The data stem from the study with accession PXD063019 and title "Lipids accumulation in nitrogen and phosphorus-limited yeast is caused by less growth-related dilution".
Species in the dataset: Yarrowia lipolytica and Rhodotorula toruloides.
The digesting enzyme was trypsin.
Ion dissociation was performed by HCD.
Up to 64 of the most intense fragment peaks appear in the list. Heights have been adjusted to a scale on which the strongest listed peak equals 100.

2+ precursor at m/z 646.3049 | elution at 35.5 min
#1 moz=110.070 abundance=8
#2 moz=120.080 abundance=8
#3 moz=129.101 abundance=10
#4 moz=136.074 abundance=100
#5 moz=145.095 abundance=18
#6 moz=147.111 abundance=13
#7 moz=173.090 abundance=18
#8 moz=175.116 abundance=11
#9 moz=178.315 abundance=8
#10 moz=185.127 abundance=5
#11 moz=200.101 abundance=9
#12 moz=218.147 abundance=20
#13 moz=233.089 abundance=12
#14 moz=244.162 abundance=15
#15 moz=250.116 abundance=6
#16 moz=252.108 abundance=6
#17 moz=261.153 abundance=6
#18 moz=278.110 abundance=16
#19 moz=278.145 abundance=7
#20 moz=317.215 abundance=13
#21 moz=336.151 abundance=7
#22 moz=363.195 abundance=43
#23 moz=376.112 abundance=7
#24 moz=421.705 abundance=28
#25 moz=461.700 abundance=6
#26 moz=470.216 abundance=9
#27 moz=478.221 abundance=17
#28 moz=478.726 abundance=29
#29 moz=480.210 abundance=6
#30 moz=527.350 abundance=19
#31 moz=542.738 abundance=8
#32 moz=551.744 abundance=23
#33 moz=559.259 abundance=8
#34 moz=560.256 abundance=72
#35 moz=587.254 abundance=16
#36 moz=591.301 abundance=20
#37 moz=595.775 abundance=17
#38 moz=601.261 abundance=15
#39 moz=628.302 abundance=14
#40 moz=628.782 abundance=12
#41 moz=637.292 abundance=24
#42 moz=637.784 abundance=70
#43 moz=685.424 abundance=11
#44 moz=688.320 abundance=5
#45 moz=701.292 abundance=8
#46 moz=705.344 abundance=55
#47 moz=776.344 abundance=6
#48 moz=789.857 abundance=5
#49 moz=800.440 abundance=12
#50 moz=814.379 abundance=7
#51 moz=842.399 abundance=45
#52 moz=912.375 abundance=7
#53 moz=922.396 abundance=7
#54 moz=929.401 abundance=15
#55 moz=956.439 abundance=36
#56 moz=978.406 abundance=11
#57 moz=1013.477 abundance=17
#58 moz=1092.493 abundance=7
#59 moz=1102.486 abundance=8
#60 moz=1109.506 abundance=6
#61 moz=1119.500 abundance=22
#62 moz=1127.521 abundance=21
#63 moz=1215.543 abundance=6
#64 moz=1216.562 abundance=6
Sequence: TAYNHNLDTSR (prob. 95%)
Modifications: none
Chemical formula: C53H82N18O20
Calculated mass: 1290.5953 Da
Explained intensity: 70%
Backbone bonds with an ion: 9 of 10
Ion assignments:
110.07	Imm-H
136.07	Imm-Y
145.10	a2
173.09	b2
175.12	y1
250.12	int. YN-CO
252.11	int. NH
278.11	int. YN
336.15	b3
363.20	y3
421.71	y7²⁺
470.22	y8-NH3²⁺
478.22	y4
478.73	y8²⁺
551.74	y9-NH3²⁺
559.26	a5
560.26	y9²⁺
587.25	b5
591.30	y5
595.78	y10²⁺
637.29	p-H2O²⁺
637.78	p-NH3²⁺
688.32	y6-NH3
701.29	b6
705.34	y6
814.38	b7
842.40	y7
912.38	b8-NH3
929.40	b8
956.44	y8
1102.49	y9-NH3
1119.50	y9